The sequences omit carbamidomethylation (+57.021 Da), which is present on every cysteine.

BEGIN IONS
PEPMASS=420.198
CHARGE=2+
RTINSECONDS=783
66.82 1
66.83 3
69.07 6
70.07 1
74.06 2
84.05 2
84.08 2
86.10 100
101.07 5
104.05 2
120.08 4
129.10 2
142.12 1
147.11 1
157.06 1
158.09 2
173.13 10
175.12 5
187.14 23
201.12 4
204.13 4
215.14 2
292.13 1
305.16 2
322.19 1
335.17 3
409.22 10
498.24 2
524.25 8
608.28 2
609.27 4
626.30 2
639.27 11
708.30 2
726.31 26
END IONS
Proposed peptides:
1. LSDAYDR - confident, 98%
Formula: C35H54N10O14 | Monoisotopic mass: 838.3821 Da | Matched intensity: 65% | Backbone bonds with an ion: 4 of 6 | Residues the ladder does not order: A4-D6
Peak assignments:
* 86.10 = imm(L/I)
* 158.09 = y1-17
* 173.13 = a2
* 175.12 = y1
* 201.12 = b2
* 524.25 = y4
* 639.27 = y5
* 708.30 = y6-18
* 726.31 = y6

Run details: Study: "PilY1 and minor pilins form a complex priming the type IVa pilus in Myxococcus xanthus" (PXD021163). Sample: Myxococcus xanthus DK 1622. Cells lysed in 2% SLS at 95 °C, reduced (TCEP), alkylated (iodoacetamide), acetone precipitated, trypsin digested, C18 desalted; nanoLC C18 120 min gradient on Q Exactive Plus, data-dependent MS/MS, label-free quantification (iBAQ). The sample: strain: DK1622 derivative. For digestion, trypsin was used.